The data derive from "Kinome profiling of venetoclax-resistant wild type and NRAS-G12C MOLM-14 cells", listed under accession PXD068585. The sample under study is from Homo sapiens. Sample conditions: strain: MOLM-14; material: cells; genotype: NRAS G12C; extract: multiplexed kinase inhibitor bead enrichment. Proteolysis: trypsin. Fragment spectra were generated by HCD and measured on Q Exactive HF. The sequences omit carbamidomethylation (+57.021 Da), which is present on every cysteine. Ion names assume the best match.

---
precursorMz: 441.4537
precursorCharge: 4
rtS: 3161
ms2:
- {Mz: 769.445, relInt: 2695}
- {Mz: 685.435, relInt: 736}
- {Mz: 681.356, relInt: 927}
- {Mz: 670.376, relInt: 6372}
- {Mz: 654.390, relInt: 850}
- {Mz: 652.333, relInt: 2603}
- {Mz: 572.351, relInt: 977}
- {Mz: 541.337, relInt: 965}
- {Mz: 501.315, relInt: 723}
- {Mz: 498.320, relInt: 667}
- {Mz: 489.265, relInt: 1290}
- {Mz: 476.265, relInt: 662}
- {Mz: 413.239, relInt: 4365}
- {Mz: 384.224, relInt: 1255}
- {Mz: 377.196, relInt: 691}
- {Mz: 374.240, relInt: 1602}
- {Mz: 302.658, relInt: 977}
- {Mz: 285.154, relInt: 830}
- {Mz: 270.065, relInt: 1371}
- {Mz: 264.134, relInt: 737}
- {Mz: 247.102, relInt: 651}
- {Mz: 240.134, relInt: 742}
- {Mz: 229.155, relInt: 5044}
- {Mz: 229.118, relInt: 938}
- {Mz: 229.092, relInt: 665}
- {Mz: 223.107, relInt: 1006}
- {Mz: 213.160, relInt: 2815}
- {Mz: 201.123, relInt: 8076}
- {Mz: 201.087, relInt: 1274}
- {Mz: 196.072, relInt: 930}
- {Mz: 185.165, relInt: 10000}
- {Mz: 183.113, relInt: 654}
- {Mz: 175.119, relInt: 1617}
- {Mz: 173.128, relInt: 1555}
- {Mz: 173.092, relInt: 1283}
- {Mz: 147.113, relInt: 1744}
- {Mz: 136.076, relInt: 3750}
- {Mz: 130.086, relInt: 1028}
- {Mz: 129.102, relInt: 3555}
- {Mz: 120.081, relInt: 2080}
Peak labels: y1 147.113, y1-H2O 129.102, y1-NH3 130.086, a2 223.107, imm. Y 136.076
First choice: SYEEHIPYTHMNGGK (low)